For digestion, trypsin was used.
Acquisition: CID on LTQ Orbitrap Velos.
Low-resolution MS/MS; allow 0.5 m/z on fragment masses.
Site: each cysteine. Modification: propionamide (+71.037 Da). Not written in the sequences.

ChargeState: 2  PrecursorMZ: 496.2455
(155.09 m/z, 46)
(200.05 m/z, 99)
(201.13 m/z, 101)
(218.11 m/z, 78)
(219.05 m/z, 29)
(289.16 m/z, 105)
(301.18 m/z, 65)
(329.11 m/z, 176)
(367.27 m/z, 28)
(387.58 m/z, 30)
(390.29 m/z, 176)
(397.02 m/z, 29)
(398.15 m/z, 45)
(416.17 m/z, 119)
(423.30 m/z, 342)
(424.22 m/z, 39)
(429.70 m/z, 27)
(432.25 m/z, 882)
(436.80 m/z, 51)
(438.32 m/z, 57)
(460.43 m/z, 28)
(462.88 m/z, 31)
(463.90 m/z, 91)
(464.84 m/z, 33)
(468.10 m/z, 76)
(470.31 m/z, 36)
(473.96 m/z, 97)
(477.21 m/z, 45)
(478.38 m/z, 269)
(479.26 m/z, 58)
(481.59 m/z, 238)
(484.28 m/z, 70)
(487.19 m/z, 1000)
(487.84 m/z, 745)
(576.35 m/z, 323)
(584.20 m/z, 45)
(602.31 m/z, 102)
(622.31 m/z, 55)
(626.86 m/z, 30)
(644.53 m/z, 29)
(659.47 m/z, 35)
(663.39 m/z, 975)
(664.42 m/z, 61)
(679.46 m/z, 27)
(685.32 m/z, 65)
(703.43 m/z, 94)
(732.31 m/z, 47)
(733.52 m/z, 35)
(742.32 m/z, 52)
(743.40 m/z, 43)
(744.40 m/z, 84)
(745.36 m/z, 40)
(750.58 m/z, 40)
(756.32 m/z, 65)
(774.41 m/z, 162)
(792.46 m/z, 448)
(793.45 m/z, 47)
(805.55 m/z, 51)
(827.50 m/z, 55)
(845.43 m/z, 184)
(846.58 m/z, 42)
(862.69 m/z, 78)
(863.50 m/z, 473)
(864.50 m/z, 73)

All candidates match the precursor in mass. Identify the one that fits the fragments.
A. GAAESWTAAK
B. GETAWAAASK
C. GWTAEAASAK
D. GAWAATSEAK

Option A.

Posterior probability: 99%
Annotation:
200.05: b3
201.13: y2-NH3
218.11: y2
289.16: y3
301.18: a4
329.11: b4
390.29: y4
398.15: b5-H2O
416.17: b5
432.25: y8^2
487.19: precursor-H2O^2
576.35: y5
584.20: b6-H2O
602.31: b6
663.39: y6
664.42: y6 M+1
685.32: b7-H2O
703.43: b7
756.32: b8-H2O
774.41: b8
792.46: y7
793.45: y7 M+1
827.50: b9-H2O
845.43: b9
846.58: b9 M+1
863.50: y8
864.50: y8 M+1